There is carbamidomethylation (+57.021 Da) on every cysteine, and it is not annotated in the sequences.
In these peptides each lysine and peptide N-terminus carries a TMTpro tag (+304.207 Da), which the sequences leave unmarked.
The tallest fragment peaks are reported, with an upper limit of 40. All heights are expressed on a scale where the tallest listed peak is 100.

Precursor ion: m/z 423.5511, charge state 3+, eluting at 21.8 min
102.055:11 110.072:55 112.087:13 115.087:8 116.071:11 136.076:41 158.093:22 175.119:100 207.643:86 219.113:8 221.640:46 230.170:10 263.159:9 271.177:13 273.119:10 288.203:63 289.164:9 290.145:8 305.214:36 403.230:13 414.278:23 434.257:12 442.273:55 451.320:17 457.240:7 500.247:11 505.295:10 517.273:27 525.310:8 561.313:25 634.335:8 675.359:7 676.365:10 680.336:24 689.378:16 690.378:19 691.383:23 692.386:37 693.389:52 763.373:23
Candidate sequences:
  HM(+15.99)YNLDR (confidence 99%)
Calculated monoisotopic mass: 1267.6304 Da
Precursor error: +0.8 ppm
Bonds covered: 6 of 6
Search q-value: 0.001
Neutral mass: 1267.631 Da
Order not fixed by the main ion series: none
Ions assigned:
- immonium H, 110.072
- immonium R-NH3, 112.087
- immonium Y, 136.076
- y1-NH3, 158.093
- y1, 175.119
- b1^2, 221.640
- y2-NH3, 273.119
- y2, 290.145
- cleaved tag, 305.214
- y3, 403.230
- a1, 414.278
- b1, 442.273
- y4-NH3, 500.247
- y4, 517.273
- b2-CH4SO, 525.310
- a2, 561.313
- y5, 680.336
- y6-CH4SO, 763.373

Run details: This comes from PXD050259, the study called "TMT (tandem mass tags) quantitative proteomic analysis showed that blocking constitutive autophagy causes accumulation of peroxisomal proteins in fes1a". Source species: Arabidopsis thaliana. Sample conditions: material: seedlings; medium: MS solid medium. The protease used was trypsin. Mass spectrometer: Q Exactive HF. Fragmentation method: HCD.